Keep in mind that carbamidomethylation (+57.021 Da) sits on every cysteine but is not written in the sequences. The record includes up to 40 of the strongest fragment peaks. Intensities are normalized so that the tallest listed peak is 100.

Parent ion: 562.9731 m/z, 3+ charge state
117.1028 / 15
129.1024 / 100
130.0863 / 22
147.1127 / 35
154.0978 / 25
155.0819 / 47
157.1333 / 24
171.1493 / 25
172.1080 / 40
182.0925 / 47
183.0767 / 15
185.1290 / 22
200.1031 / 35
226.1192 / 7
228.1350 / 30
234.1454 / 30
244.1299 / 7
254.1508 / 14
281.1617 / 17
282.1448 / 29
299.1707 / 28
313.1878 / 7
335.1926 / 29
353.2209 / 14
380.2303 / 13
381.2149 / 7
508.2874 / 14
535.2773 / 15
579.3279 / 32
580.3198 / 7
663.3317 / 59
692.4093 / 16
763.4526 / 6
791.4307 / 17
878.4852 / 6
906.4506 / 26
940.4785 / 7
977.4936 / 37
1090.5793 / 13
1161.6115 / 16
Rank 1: QAVVQALADKGAAETSK
P(correct): 99%
Modified residues: none
Chemical formula: C71H123N21O26
Precursor error: +1.6 ppm
Backbone bonds with an ion: 12 of 16
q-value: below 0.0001
Order taken from the database: Q1-A2, V4-Q5, G11-A12, A13-E14
Annotation:
y1: 147.1127
y2: 234.1454
y3: 335.1926
y5: 535.2773
y7: 663.3317
y8: 791.4307
y9: 906.4506
y10: 977.4936
y11: 1090.5793
y12: 1161.6115
b2: 200.1031
b3: 299.1707
y1-H2O: 129.1024
y1-NH3: 130.0863
b2-H2O: 182.0925
b2-NH3: 183.0767
b3-H2O: 281.1617
b3-NH3: 282.1448
b4-H2O: 380.2303
b4-NH3: 381.2149
b5-H2O: 508.2874
b6-H2O: 579.3279
b7-H2O: 692.4093
b8-H2O: 763.4526
b9-H2O: 878.4852
a2: 172.1080
AL-CO internal: 157.1333
AL internal: 185.1290
VQ internal: 228.1350
DK internal: 244.1299
QAL internal: 313.1878

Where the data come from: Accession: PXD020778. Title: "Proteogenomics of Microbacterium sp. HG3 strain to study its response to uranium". The analysed material came from Microbacterium sp. Conditions of this sample: strain: HG3. The protein sample was treated with trypsin for digestion. Source instrument: Q Exactive HF.